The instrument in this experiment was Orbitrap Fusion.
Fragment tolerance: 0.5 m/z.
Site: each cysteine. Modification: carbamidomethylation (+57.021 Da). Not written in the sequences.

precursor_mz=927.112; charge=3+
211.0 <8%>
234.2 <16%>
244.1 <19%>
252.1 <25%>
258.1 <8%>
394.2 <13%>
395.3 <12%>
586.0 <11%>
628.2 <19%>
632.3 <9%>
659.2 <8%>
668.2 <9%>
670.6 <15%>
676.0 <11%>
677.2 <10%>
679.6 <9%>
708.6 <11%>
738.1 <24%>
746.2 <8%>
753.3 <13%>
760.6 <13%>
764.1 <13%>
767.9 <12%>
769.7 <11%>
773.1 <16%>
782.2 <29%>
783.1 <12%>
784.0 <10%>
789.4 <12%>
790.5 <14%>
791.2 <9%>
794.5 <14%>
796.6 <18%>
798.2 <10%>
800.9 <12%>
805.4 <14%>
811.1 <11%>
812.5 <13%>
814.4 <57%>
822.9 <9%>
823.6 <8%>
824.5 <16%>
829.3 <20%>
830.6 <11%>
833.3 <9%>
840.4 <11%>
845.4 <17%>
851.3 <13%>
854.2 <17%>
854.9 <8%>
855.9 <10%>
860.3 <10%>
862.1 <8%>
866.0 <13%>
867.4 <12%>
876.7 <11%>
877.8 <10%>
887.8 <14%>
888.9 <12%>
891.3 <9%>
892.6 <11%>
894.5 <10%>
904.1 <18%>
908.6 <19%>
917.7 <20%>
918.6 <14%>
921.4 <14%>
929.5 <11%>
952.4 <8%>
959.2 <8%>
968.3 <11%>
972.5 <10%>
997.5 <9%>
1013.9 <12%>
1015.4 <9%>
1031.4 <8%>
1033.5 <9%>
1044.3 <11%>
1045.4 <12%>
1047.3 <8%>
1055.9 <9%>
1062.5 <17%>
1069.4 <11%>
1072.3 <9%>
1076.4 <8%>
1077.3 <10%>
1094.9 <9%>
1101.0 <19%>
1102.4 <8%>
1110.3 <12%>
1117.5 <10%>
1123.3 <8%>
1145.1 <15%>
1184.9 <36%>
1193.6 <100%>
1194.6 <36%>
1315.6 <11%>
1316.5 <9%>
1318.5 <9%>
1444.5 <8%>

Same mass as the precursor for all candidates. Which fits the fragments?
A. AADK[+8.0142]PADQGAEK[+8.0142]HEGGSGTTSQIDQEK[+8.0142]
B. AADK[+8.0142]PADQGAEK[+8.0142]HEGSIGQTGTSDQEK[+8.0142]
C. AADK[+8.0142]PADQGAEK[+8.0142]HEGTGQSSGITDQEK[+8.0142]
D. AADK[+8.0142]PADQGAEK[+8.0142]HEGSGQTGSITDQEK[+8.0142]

Option: C; peptide: AADK[+8.0142]PADQGAEK[+8.0142]HEGTGQSSGITDQEK[+8.0142].

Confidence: 0.99
Peak labels:
258.1	b3
628.2	y5
805.4	b8
840.4	b17++
845.4	b9-NH3
921.4	precursor-H2O+++
972.5	y9
1062.5	b11
1145.1	y22++
1184.9	b24++
1193.6	y23++
1315.6	y13
1316.5	y13 isotope
1444.5	y14